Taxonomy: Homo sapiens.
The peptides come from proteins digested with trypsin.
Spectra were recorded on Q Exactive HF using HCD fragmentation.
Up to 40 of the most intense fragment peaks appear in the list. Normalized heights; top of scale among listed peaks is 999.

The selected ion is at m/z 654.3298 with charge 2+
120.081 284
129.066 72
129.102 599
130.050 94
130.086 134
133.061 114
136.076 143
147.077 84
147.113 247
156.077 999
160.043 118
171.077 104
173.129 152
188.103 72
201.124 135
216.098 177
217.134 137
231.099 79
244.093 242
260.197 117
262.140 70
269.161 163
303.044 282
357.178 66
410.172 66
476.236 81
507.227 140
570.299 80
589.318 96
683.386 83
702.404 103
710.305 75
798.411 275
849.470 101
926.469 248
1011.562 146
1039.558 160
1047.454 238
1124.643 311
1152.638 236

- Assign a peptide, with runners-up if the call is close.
  NTNEFLIDVDK (prob. 0.99)

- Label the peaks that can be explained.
  120.081 is immonium F, 129.102 is y1-H2O, 130.086 is y1-NH3, 147.113 is y1, 188.103 is a2, 216.098 is b2, 262.140 is y2, 476.236 is y4, 589.318 is y5, 702.404 is y6, 849.470 is y7

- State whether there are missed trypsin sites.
  Zero missed sites.

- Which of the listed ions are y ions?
  y1, y2, y4, y5, y6 and y7.